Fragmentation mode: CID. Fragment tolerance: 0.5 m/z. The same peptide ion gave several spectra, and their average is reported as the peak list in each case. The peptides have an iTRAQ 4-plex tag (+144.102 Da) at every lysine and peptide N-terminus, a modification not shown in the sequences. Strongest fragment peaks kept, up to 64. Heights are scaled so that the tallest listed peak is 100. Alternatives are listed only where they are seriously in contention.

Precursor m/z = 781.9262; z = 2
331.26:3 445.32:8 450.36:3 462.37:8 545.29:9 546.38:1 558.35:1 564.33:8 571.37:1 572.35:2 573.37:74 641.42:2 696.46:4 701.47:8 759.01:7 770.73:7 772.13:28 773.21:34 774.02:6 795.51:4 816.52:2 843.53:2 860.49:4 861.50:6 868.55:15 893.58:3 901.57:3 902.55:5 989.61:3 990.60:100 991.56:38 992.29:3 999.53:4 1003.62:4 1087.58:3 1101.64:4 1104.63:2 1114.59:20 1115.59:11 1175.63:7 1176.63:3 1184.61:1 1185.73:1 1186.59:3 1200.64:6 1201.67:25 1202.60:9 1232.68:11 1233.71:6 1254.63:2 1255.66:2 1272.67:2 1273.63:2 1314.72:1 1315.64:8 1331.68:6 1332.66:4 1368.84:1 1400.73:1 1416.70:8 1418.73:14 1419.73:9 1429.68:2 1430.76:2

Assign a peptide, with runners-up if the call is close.
SVGGQPVVMDSAK
Chance of being right: 0.99

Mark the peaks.
y8 (990.60) | b5 (573.37) | y8 13C (991.56) | p-H2O++ (773.21) | b11 (1201.67) | b10 (1114.59) | b8 (868.55) | y11 (1232.68) | b10 13C (1115.59) | b11 13C (1202.60) | a5 (545.29) | b4 (445.32) | y4 (564.33) | y10 (1175.63) | y11 13C (1233.71) | y12 (1331.68) | b9 (999.53) | y12 13C (1332.66) | y9-NH3 (1101.64) | y10 13C (1176.63) | b2 (331.26) | y7 (893.58) | b12 (1272.67) | b12 13C (1273.63) | b12-H2O (1254.63) | b11-NH3 (1184.61) | b11-NH3 13C (1185.73)

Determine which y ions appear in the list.
y4, y7, y8, y10, y11 and y12.